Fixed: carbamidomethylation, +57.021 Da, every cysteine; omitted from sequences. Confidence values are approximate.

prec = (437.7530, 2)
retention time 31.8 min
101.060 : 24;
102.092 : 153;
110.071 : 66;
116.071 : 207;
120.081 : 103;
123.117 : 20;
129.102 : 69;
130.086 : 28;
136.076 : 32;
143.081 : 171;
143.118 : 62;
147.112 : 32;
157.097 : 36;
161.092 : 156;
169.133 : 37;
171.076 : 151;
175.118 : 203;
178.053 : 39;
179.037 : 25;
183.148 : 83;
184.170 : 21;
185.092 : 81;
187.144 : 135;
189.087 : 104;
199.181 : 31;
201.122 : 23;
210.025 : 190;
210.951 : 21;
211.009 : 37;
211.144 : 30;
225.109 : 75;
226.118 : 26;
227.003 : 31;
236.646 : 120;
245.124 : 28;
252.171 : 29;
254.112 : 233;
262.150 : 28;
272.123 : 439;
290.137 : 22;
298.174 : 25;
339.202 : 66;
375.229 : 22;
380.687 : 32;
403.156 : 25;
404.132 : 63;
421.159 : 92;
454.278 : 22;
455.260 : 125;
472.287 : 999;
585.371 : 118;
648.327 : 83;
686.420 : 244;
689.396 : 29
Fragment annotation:
175.118	y1 +R
262.150	y2 +S
375.229	y3 +L
472.287	y4 +P
236.646	y4^2
585.371	y5 +I
686.420	y6 +T
189.087	b2 +ST
290.137	b3 +T
245.124	y2-NH3
454.278	y4-H2O
455.260	y4-NH3
171.076	b2-H2O
272.123	b3-H2O
161.092	a2
183.148	internal-IP-CO
201.122	internal-LS
211.144	internal-IP
298.174	internal-PLS
Proposed peptides:
- STTIPLSR (99%)
PTMs: none; Precursor error: -0.6 ppm; Bond coverage: 6 of 7; Residues the ladder does not order: S1-T2

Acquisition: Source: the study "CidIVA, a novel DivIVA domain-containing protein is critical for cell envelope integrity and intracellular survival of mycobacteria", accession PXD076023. Sample conditions: organism: Mycobacterium smegmatis; material: cell lysate immunoprecipitate; treatment: anti-FLAG pull-down; time: 12 h growth. The digest was prepared with trypsin. Instrument: orbitrap (fragmentation by HCD).